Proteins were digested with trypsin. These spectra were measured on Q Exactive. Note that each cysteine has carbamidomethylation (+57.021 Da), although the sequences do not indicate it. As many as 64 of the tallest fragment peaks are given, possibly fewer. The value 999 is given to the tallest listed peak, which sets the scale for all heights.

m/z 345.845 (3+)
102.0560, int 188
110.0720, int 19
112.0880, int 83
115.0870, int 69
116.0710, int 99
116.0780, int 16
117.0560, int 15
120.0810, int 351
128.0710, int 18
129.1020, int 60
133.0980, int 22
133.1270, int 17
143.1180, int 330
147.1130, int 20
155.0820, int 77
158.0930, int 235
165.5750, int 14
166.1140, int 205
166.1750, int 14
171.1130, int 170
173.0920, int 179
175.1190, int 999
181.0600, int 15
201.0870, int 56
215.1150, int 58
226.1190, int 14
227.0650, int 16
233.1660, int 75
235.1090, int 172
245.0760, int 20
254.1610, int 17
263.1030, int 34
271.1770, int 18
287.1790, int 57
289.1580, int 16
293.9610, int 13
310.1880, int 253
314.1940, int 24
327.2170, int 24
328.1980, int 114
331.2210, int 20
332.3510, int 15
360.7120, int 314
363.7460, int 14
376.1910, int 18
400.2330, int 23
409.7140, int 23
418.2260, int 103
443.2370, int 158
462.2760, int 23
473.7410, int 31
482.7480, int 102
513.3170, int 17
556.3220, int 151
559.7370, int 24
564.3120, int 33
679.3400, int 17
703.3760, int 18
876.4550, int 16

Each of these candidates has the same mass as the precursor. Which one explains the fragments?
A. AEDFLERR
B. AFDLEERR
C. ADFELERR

Answer: A

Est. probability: 0.99
Peak assignments:
102.0560: immonium E
112.0880: immonium R-17
120.0810: immonium F
158.0930: y1-17
166.1140: y2^2
173.0920: a2
175.1190: y1
201.0870: b2
227.0650: ED-18 internal
235.1090: DF-28 internal
245.0760: ED internal
263.1030: DF internal
287.1790: y4^2
314.1940: y2-17
331.2210: y2
360.7120: y5^2
409.7140: y6-17^2
418.2260: y6^2
443.2370: y3-17
473.7410: y7-18^2
482.7480: y7^2
556.3220: y4-17